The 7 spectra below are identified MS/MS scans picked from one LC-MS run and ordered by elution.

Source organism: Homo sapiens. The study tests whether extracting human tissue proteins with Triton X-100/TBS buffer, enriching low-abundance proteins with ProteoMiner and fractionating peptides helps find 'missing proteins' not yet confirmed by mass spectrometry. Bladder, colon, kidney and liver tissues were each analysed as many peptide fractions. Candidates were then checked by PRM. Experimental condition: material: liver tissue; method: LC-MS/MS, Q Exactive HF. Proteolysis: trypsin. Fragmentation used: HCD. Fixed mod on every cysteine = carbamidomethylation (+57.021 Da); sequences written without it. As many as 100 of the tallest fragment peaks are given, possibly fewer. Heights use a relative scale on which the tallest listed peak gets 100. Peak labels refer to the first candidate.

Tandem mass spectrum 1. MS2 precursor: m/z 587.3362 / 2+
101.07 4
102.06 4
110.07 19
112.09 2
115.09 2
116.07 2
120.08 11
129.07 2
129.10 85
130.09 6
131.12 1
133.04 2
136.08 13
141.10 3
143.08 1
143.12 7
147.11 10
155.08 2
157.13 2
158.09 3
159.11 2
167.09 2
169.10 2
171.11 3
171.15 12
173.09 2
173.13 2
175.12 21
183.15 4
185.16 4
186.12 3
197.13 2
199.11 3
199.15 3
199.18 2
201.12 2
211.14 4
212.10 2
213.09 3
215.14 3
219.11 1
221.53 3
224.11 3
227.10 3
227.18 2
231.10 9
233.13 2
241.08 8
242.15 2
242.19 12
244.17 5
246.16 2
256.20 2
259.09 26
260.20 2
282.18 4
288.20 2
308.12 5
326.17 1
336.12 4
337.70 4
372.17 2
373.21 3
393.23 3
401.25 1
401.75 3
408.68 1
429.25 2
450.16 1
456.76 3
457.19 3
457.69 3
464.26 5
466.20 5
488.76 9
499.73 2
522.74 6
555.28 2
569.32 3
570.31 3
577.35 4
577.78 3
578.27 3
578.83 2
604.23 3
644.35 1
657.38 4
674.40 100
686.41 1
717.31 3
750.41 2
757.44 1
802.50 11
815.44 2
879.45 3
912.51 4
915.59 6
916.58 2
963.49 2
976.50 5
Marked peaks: {"674.40": "y6", "259.09": "b2", "175.12": "y1", "802.50": "y7", "120.08": "imm(F)", "231.10": "a2", "241.08": "b2-H2O", "915.59": "y8", "464.26": "y4", "577.35": "y5", "282.18": "internal PIA", "102.06": "a1", "337.70": "y6 2+", "657.38": "y6-NH3", "401.75": "y7 2+", "393.23": "y3", "158.09": "y1-NH3", "112.09": "imm(R-NH3)", "578.83": "p-NH3 2+", "429.25": "internal PIAF", "372.17": "b3", "246.16": "y2"}
Top hit: EELKPIAFAR
Assignment confidence: 0.99

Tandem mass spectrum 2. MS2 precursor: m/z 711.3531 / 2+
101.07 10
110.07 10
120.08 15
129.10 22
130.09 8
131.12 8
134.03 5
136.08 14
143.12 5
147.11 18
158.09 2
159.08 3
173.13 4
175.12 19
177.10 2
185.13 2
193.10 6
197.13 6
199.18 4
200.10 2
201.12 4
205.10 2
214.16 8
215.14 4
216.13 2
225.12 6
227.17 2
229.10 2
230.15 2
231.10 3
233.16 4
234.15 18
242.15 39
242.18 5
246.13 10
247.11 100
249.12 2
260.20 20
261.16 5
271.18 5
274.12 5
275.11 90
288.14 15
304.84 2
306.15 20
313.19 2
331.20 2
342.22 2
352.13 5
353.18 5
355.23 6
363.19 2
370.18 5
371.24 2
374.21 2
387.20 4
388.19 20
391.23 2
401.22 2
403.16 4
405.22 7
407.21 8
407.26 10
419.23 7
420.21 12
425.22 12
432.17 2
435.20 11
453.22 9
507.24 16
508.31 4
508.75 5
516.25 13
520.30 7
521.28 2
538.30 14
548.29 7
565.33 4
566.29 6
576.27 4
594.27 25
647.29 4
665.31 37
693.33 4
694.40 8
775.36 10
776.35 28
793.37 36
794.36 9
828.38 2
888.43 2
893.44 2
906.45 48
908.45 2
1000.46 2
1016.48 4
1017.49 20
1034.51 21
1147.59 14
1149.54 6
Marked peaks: {"906.45": "y9", "665.31": "y7", "793.37": "y8", "776.35": "y8-NH3", "594.27": "y6", "129.10": "y1-H2O", "1034.51": "y10", "1017.49": "y10-NH3", "234.15": "y2", "147.11": "y1", "507.24": "y5", "1147.59": "y11", "420.21": "y4", "101.07": "imm(Q)", "246.13": "a2", "775.36": "y8-H2O", "130.09": "y1-NH3", "355.23": "internal LLQ", "508.75": "y10-H2O 2+", "274.12": "b2", "576.27": "y6-H2O", "387.20": "b3", "363.19": "y3", "216.13": "y2-H2O", "313.19": "internal IQA"}
Top hit: CLLQIQASSGESK via the M+1 peak
Assignment confidence: 0.85
Other candidates: CLLQ[Deamidated]IQASSGESK [0.05]

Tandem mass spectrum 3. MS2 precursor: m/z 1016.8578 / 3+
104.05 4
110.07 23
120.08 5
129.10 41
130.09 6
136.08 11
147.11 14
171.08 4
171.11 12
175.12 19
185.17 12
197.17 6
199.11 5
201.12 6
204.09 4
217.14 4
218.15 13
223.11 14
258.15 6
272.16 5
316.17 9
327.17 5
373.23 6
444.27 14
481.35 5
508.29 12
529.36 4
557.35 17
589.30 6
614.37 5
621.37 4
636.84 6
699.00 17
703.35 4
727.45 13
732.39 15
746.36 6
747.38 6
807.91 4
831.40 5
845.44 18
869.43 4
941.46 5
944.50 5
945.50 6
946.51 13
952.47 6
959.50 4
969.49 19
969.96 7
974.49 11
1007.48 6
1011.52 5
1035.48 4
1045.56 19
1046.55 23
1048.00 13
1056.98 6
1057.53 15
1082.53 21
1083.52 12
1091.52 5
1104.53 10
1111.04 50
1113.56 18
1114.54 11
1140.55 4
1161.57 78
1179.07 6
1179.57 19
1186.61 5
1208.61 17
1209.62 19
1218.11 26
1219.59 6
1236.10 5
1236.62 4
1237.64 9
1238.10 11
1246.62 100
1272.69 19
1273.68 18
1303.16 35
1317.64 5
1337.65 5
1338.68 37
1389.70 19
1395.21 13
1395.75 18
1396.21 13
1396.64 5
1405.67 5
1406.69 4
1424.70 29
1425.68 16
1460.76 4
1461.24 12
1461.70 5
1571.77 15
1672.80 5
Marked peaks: {"1246.62": "y23 2+", "1161.57": "y21 2+", "1111.04": "y20 2+", "1338.68": "y25 2+", "1303.16": "y24 2+", "1218.11": "y22 2+", "110.07": "imm(H)", "1082.53": "y19 2+", "969.49": "y17 2+", "175.12": "y1", "557.35": "b5", "444.27": "b4", "1395.21": "y26 2+", "727.45": "b7", "1238.10": "y23-NH3 2+", "316.17": "internal MLA", "373.23": "b3", "272.16": "internal GIT", "614.37": "b6", "1186.61": "b22-NH3 2+", "104.05": "imm(M)", "807.91": "y14 2+", "529.36": "a5", "1460.76": "y27 2+"}
Top hit: KMLALGITGPEGHELCRPEAVEAEATLR
Assignment confidence: 0.90

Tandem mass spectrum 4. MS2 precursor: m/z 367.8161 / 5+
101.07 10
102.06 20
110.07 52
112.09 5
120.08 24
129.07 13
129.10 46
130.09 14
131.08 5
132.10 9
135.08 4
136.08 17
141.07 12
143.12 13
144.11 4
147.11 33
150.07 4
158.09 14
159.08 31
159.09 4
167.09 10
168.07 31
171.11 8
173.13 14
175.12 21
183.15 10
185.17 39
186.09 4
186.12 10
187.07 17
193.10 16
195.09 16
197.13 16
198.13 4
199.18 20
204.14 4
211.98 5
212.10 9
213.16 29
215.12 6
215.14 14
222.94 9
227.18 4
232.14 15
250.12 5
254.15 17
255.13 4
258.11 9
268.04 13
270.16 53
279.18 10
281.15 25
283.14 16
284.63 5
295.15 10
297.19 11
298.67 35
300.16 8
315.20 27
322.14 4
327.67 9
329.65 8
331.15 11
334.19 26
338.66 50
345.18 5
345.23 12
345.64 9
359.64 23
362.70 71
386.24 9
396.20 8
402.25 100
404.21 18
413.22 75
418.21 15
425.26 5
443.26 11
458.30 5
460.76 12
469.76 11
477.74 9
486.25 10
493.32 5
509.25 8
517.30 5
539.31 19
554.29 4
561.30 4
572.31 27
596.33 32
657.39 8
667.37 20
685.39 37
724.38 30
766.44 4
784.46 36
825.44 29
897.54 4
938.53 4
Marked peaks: {"402.25": "y4", "413.22": "y9 2+", "362.70": "y8 2+", "270.16": "y5 2+", "110.07": "imm(H)", "185.17": "internal IV-CO", "685.39": "b7", "784.46": "b8", "298.67": "y6 2+", "596.33": "y6", "159.08": "internal TG", "724.38": "y8", "825.44": "y9", "213.16": "internal IV", "572.31": "b6", "315.20": "b3", "334.19": "y7 2+", "175.12": "y1", "199.18": "internal LI-CO", "667.37": "y7", "102.06": "imm(E)", "539.31": "y5", "404.21": "y9-H2O 2+", "187.07": "internal GE", "195.09": "internal GH", "197.13": "internal IT-H2O", "232.14": "y2", "215.14": "internal IT", "158.09": "y1-NH3", "129.07": "internal AG", "143.12": "internal VA-CO", "345.23": "y3", "141.07": "internal TG-H2O", "460.76": "y10-H2O 2+", "469.76": "y10 2+", "443.26": "b5", "297.19": "b3-H2O", "167.09": "internal GH-CO", "101.07": "internal AG-CO", "258.11": "internal AGE", "386.24": "b4", "171.11": "internal VA", "657.39": "a7", "300.16": "internal GEI", "215.12": "y2-NH3", "517.30": "y11-H2O 2+", "112.09": "imm(R-NH3)", "131.08": "internal TG-CO", "227.18": "internal LI", "186.09": "internal GAG", "198.13": "b2-H2O", "766.44": "b8-H2O", "554.29": "b6-H2O", "897.54": "b9"}
Top hit: KSVAGEIVLITGAGHGIGR
Assignment confidence: 0.99

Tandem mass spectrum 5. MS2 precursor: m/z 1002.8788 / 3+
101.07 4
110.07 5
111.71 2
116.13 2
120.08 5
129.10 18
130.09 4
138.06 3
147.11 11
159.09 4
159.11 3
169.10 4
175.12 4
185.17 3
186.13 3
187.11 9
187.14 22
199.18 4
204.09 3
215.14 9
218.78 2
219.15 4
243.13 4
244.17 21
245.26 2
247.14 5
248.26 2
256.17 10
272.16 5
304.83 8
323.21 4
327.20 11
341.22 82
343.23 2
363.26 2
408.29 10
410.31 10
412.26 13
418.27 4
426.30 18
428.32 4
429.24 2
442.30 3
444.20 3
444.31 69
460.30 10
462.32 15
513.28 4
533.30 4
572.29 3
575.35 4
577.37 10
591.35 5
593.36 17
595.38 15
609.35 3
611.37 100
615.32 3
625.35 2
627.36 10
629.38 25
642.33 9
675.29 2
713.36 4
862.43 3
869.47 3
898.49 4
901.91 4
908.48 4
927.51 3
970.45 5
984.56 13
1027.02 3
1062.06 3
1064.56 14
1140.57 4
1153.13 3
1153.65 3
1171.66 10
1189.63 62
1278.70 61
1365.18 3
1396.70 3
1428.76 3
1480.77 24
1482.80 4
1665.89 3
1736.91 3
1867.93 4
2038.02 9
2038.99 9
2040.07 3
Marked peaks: {"611.37": "b5-H2O", "341.22": "y3", "1189.63": "y22 2+", "629.38": "b5", "1480.77": "y13", "244.17": "y2", "129.10": "y1-H2O", "412.26": "y4", "327.20": "internal AAIA", "147.11": "y1", "256.17": "y5 2+", "323.21": "y3-H2O", "159.09": "imm(W)", "130.09": "y1-NH3", "1736.91": "y16", "1665.89": "y15", "1062.06": "y19 2+", "185.17": "a2"}
Top hit: VIKCKAAIAWEAGKPLCIEEVEVAPPK
Assignment confidence: 0.90

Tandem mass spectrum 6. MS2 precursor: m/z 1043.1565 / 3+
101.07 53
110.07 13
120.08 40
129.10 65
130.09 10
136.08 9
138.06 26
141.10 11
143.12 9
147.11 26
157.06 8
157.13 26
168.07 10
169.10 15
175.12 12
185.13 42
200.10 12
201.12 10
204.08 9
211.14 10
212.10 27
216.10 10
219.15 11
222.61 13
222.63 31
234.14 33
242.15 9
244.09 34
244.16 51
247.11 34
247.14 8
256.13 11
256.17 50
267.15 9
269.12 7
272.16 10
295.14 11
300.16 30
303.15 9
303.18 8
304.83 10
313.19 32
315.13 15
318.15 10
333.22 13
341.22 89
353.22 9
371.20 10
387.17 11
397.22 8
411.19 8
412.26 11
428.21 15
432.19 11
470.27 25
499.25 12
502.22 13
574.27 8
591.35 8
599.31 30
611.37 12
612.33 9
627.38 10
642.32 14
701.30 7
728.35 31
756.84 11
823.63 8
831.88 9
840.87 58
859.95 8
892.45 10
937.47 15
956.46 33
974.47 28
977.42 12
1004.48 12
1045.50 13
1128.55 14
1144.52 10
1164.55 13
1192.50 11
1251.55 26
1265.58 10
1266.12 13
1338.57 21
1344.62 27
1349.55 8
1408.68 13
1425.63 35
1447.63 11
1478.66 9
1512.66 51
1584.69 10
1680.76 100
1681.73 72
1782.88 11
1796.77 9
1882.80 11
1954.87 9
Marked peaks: {"1680.76": "y15", "129.10": "y1-H2O", "840.87": "y15 2+", "101.07": "imm(Q)", "1512.66": "y13", "185.13": "b2", "120.08": "imm(F)", "1425.63": "y12", "234.14": "y2", "313.19": "b3", "728.35": "y6", "300.16": "y5 2+", "599.31": "y5", "1251.55": "y10", "157.13": "a2", "147.11": "y1", "470.27": "y4", "428.21": "b4", "315.13": "internal AQN[Deamidated]", "333.22": "y3", "1164.55": "y9", "110.07": "imm(H)", "499.25": "b5", "977.42": "y18 2+", "1882.80": "y17", "256.13": "internal PAS", "756.84": "y13 2+", "130.09": "y1-NH3", "272.16": "internal SIA", "831.88": "y15-H2O 2+", "612.33": "b6", "136.08": "imm(Y)", "411.19": "b4-NH3", "574.27": "y9-NH3 2+"}
Top hit: LAQN[Deamidated]ALNTFSIASDPASSSSCYLEEHVSK
Assignment confidence: 0.98

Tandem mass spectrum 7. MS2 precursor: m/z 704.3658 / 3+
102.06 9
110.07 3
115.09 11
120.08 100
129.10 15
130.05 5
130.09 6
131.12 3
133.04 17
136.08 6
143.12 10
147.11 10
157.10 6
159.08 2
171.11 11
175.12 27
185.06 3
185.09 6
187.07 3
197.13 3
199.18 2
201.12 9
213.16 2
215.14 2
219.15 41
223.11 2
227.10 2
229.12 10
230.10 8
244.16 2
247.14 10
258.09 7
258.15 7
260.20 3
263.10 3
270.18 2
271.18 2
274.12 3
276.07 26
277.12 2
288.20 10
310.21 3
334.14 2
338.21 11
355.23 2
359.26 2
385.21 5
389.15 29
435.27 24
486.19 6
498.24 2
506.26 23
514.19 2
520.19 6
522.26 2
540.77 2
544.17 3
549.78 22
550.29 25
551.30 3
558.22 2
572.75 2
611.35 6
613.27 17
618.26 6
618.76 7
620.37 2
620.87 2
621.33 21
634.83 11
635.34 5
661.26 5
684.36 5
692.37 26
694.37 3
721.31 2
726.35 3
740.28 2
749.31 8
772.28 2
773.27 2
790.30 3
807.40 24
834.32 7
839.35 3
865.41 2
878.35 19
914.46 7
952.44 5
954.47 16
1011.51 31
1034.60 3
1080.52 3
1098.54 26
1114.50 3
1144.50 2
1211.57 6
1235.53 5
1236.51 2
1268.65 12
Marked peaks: {"1011.51": "y9", "389.15": "internal LCD", "1098.54": "y10", "506.26": "y9 2+", "549.78": "y10 2+", "613.27": "b5-NH3", "133.04": "imm(C(cam))", "129.10": "y1-H2O", "1268.65": "y12", "338.21": "b3-NH3", "634.83": "y12 2+", "147.11": "y1", "102.06": "imm(E)", "914.46": "y8", "258.15": "internal GIS", "611.35": "y5", "130.09": "y1-NH3", "684.36": "y13 2+", "385.21": "internal DLVG", "260.20": "y2", "110.07": "imm(H)", "1080.52": "y10-H2O", "726.35": "b6-NH3", "270.18": "internal LVG", "540.77": "y10-H2O 2+", "498.24": "b4-NH3", "359.26": "y3", "355.23": "b3"}
Top hit: QLLCDLVGISPSSEHDVLK via the M+1 peak
Assignment confidence: 0.85